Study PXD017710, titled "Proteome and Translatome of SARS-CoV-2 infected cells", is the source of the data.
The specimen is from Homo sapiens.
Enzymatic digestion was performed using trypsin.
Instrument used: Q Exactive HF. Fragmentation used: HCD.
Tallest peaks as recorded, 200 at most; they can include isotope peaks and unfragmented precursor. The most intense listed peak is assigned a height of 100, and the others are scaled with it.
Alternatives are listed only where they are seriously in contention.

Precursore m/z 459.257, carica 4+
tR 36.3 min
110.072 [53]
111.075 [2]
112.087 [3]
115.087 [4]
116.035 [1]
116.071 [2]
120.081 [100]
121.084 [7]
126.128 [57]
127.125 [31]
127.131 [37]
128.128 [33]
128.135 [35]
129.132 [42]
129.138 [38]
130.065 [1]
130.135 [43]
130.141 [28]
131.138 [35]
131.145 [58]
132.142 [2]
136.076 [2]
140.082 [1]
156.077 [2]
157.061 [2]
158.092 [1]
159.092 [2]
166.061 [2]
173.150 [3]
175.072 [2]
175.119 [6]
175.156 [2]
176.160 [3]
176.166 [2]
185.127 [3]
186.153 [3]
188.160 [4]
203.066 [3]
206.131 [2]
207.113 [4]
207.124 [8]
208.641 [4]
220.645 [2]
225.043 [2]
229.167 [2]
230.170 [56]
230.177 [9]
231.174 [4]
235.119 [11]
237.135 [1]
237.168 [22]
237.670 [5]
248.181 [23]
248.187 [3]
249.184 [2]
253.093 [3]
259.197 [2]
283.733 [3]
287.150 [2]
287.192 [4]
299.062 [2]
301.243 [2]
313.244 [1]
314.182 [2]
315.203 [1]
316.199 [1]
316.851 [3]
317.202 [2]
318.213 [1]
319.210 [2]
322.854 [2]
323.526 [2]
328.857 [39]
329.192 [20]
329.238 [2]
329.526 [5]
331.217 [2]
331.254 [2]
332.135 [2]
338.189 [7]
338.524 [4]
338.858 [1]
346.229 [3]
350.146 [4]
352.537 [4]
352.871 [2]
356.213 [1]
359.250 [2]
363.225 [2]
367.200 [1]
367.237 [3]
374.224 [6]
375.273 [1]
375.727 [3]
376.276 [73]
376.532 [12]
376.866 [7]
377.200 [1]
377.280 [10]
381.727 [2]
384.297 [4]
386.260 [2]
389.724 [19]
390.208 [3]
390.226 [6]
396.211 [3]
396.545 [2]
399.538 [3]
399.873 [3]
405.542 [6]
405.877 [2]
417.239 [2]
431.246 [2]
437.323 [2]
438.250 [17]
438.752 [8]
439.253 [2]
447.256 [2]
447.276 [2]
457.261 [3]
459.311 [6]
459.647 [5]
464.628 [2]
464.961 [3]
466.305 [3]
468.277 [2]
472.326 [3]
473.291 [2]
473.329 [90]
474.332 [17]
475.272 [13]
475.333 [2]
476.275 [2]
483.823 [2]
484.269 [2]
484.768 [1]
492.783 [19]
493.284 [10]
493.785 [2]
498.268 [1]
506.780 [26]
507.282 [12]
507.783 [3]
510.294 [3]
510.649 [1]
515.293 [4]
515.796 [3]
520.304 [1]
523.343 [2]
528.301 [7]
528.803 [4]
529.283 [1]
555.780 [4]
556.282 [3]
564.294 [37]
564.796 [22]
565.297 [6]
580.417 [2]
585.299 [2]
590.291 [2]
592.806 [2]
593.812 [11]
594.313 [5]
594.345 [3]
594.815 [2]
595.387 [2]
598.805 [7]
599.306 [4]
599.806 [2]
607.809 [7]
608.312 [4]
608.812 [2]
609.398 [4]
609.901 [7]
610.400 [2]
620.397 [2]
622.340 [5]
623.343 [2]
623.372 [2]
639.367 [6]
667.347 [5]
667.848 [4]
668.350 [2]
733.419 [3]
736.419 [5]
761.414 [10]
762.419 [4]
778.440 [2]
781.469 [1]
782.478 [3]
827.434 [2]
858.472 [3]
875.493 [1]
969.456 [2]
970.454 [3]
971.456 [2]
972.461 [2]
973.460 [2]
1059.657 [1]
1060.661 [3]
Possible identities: {"[+229.1629]-GSTFRPHDSFPK[+229.1629]": "99%"}
Mods: a TMT 6/10/11-plex tag on the N-terminus and a TMT 6/10/11-plex tag on K12; Elemental formula: C78[13C]8H130N20[15N]2O22; Explained intensity: 74%; Residues the ladder does not order: none
Fragment assignments: imm H 110.07, imm H M+1 111.08, imm R-17 112.09, imm F 120.08, imm F M+1 121.08, reporter ion 126.13, reporter ion 127.13, reporter ion 127.13, reporter ion 128.13, reporter ion 128.14, reporter ion 129.13, reporter ion 129.14, reporter ion 130.14, reporter ion 130.14, reporter ion 131.14, reporter ion 131.15, reporter ion M+1 132.14, internal DS-28 175.07, internal DS 203.07, internal PH-28 207.12, tag ion 230.17, tag ion M+1 231.17, internal PH 235.12, y2^2 237.17, y2^2 M+1 237.67, internal HD 253.09, a1 259.20, b1 287.19, b7^3 338.19, b7^3 M+1 338.52, b7^3 M+2 338.86, a2 346.23, internal PHD 350.15, b2-18 356.21, y1-17 359.25, b2 374.22, y1 376.28, b8^3 376.53, b8^3 M+1 376.87, b8^3 M+2 377.20, b5^2 389.72, b5^2 M+1 390.23, b9^3 405.54, b9^3 M+1 405.88, b6^2 438.25, b6^2 M+1 438.75, b6^2 M+2 439.25, a3 447.28, b3-18 457.26, y2 473.33, y2 M+1 474.33, b3 475.27, y2 M+2 475.33, b3 M+1 476.28, b7-17^2 498.27, b7^2 506.78, b7^2 M+1 507.28, b7^2 M+2 507.78, b8-17^2 555.78, b8-17^2 M+1 556.28, b8^2 564.29, b8^2 M+1 564.80, b8^2 M+2 565.30, a4 594.35, b9-18^2 598.81, b9-18^2 M+1 599.31, b9-18^2 M+2 599.81, b9^2 607.81, b9^2 M+1 608.31, b9^2 M+2 608.81, y3 620.40, b4 622.34, b4 M+1 623.34, b5-17 761.41, b5-17 M+1 762.42, b5 778.44, b6-17 858.47, b6 875.49